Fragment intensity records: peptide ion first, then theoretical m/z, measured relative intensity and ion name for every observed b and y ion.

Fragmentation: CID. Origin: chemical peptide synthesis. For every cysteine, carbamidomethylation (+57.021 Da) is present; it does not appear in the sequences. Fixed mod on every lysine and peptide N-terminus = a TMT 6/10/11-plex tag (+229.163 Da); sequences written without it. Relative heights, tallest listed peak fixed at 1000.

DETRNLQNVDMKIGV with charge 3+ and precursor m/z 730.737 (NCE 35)
345.20 -> I=180 = b1
366.20 -> I=20 = b4²⁺
423.22 -> I=20 = b5²⁺
446.26 -> I=70 = y6²⁺
474.24 -> I=140 = b2
479.76 -> I=30 = b6²⁺
495.80 -> I=30 = y7²⁺
543.79 -> I=100 = b7²⁺
552.82 -> I=20 = y8²⁺
575.29 -> I=80 = b3
600.81 -> I=150 = b8²⁺
616.85 -> I=20 = y9²⁺
645.45 -> I=100 = y4
650.35 -> I=100 = b9²⁺
673.39 -> I=590 = y10²⁺
707.86 -> I=1000 = b10²⁺
773.38 -> I=40 = b11²⁺
776.49 -> I=420 = y5
808.46 -> I=40 = y12²⁺
845.43 -> I=20 = b5
858.99 -> I=380 = y13²⁺
891.52 -> I=140 = y6
923.51 -> I=240 = y14²⁺
952.01 -> I=10 = b12²⁺
958.52 -> I=60 = b6
990.59 -> I=60 = y7
1008.55 -> I=130 = b13²⁺
1037.06 -> I=10 = b14²⁺
1086.57 -> I=20 = b7
1104.63 -> I=60 = y8
1232.69 -> I=30 = y9
1345.77 -> I=20 = y10
1414.71 -> I=40 = b10
1459.81 -> I=20 = y11

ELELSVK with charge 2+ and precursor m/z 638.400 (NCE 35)
359.21 -> I=620 = b1
376.28 -> I=640 = y1
472.30 -> I=360 = b2
475.34 -> I=300 = y2
562.38 -> I=680 = y3
601.34 -> I=1000 = b3
675.46 -> I=830 = y4
714.42 -> I=450 = b4
801.46 -> I=390 = b5
804.50 -> I=520 = y5
900.52 -> I=200 = b6
917.59 -> I=700 = y6

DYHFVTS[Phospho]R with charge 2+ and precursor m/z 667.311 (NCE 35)
342.12 -> I=60 = y2
345.20 -> I=1000 = b1
443.16 -> I=150 = y3
446.23 -> I=40 = b5²⁺
495.22 -> I=20 = y7²⁺
496.76 -> I=70 = b6²⁺
508.26 -> I=200 = b2
542.23 -> I=130 = y4
580.25 -> I=70 = b7²⁺
645.32 -> I=850 = b3
689.30 -> I=220 = y5
792.39 -> I=270 = b4
826.36 -> I=130 = y6
891.46 -> I=810 = b5
989.42 -> I=490 = y7
992.50 -> I=100 = b6
1159.50 -> I=110 = b7

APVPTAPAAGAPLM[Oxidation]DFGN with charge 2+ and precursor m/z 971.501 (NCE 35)
301.21 -> I=50 = b1
398.26 -> I=30 = b2
452.18 -> I=10 = y4
497.33 -> I=790 = b3
599.21 -> I=20 = y5
695.43 -> I=170 = b5
712.30 -> I=10 = y6
766.47 -> I=880 = b6
809.35 -> I=850 = y7
863.52 -> I=30 = b7
880.39 -> I=80 = y8
934.56 -> I=210 = b8
937.41 -> I=310 = y9
1005.59 -> I=370 = b9
1008.45 -> I=180 = y10
1062.61 -> I=80 = b10
1079.48 -> I=10 = y11
1133.65 -> I=1000 = b11
1176.54 -> I=830 = y12
1247.57 -> I=120 = y13
1343.79 -> I=40 = b13
1445.67 -> I=810 = y15
1490.82 -> I=40 = b14
1605.85 -> I=20 = b15
1641.79 -> I=70 = y17

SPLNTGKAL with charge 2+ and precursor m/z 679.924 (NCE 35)
317.20 -> I=310 = b1
521.83 -> I=150 = y8²⁺
527.34 -> I=100 = b3
560.40 -> I=40 = y3
578.86 -> I=430 = b7²⁺
614.38 -> I=520 = b8²⁺
617.42 -> I=180 = y4
641.38 -> I=120 = b4
718.47 -> I=160 = y5
742.43 -> I=60 = b5
799.45 -> I=20 = b6
832.51 -> I=190 = y6
945.59 -> I=40 = y7
1042.65 -> I=1000 = y8

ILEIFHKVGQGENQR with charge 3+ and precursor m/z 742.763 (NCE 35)
343.25 -> I=250 = b1
417.22 -> I=250 = y3
585.38 -> I=375 = b3
603.28 -> I=125 = y5
622.85 -> I=250 = y9²⁺
670.43 -> I=625 = b7²⁺
691.38 -> I=500 = y10²⁺
698.46 -> I=250 = b4
719.96 -> I=625 = b8²⁺
731.34 -> I=250 = y6
764.91 -> I=125 = y11²⁺
788.36 -> I=500 = y7
821.45 -> I=375 = y12²⁺
845.53 -> I=250 = b5
885.98 -> I=125 = y13²⁺
887.43 -> I=375 = y8
905.53 -> I=500 = b12²⁺
942.52 -> I=1000 = y14²⁺
962.56 -> I=125 = b13²⁺
1026.59 -> I=500 = b14²⁺